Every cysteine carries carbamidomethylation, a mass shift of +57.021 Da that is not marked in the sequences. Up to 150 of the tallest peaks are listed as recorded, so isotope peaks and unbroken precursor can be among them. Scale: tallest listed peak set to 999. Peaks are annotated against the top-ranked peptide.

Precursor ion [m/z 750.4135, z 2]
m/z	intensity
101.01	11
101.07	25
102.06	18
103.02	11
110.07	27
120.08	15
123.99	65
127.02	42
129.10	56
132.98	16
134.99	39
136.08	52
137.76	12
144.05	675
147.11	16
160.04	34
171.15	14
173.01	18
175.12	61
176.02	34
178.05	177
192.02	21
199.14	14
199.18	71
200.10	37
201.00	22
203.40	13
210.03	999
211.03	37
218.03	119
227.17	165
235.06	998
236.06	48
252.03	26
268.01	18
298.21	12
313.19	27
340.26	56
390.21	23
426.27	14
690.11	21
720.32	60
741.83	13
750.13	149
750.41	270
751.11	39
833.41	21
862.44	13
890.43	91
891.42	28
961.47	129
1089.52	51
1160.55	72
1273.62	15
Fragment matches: y1 +R = 175.12, y3 +SQ = 390.21, y6 +SQD = 720.32, y7 +L = 833.41, y8 +G = 890.43, y9 +A = 961.47, y10 +Q = 1089.52, y11 +A = 1160.55, b2 +LL = 227.17, b3 +I = 340.26, a2 = 199.18, precursor++ = 750.41, imm(Q) = 101.07
Interpretation: LLIAQAGLSQDSQR 0.99
Modifications: none | Chemical formula: C63H110N20O22 | Theoretical neutral mass: 1498.8104 Da | Precursor error: +1.4 ppm | Bonds covered: 9 of 13 | Measured neutral mass: 1498.812 Da | Residues the ladder does not order: S9-D11, S12-Q13

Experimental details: Proteolysis was carried out with trypsin. Tandem mass spectra were obtained on Orbitrap Fusion. These are deconvoluted peaks, so an ion of higher charge, the precursor included, can appear at its 1+ m/z.